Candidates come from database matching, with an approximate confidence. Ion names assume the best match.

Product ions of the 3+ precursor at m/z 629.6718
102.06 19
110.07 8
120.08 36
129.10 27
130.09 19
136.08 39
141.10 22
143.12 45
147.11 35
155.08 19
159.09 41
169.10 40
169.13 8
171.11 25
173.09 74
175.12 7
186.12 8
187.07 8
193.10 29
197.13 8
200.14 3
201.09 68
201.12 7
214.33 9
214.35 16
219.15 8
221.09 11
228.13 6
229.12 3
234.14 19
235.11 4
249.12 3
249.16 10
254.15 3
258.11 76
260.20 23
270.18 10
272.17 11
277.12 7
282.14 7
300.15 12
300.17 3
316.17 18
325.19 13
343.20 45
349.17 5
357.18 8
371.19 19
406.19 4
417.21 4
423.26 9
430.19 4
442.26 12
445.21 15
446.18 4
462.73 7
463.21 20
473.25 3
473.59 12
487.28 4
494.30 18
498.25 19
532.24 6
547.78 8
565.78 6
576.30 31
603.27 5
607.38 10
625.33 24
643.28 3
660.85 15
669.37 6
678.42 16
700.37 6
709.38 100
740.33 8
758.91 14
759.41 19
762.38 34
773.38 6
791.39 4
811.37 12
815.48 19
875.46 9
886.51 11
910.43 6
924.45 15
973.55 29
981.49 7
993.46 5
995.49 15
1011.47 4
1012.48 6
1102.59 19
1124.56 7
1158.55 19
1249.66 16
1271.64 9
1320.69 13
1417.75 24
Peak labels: y1 +K at 147.11, y2 +L at 260.20, y3 +Y at 423.26, y4 +A at 494.30, y5 +I at 607.38, y6 +A at 678.42, y7 +H at 815.48, y8 +A at 886.51, y9 +S at 973.55, y9++ at 487.28, y10 +E at 1102.59, y11 +F at 1249.66, y11++ at 625.33, y12 +A at 1320.69, y12++ at 660.85, y13 +P at 1417.75, y13++ at 709.38, y14++ +V at 758.91, b2 +AE at 201.09, b3 +G at 258.11, b4 +I at 371.19, y1-H2O at 129.10, y1-NH3 at 130.09, y13-H2O++ at 700.37, a2 at 173.09, a4 at 343.20, int. PA-CO at 141.10, int. GI-CO at 143.12, int. PA at 169.10, int. VP-CO at 169.13, int. GI at 171.11, int. EG at 187.07, int. VP at 197.13, int. AY at 235.11, int. FE-CO at 249.12, int. GIV at 270.18, int. FE at 277.12, int. EGI-H2O at 282.14, int. EGI at 300.15, int. PAF at 316.17, int. PAFE at 445.21, int. PAFES at 532.24, int. PAFESA at 603.27, immonium E at 102.06, immonium H at 110.07, immonium F at 120.08, immonium Y at 136.08, y14++ 13C at 759.41
Top candidate: AEGIVPAFESAHAIAYLK
Estimated confidence: 99%
Monoisotopic mass: 1885.9938 Da
Precursor mass error: -0.1 ppm
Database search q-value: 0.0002
Neutral mass: 1885.994 Da
Order taken from the database: A1-E2

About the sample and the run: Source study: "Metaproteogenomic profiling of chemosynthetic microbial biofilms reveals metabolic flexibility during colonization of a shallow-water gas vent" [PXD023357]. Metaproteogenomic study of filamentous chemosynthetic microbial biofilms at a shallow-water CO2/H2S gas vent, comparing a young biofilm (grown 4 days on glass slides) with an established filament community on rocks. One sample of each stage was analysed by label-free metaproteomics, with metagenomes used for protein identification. The sample: organism: microbial mat metagenome (Epsilon- and Gammaproteobacteria); material: filamentous microbial biofilm; setting: shallow-water marine gas vent, about 3 m depth; extract: total protein, Laemmli buffer and urea, in-gel trypsin digest; method: label-free nanoLC-MS/MS, C18, Q Exactive HF, data-dependent acquisition. The proteins were cleaved with trypsin.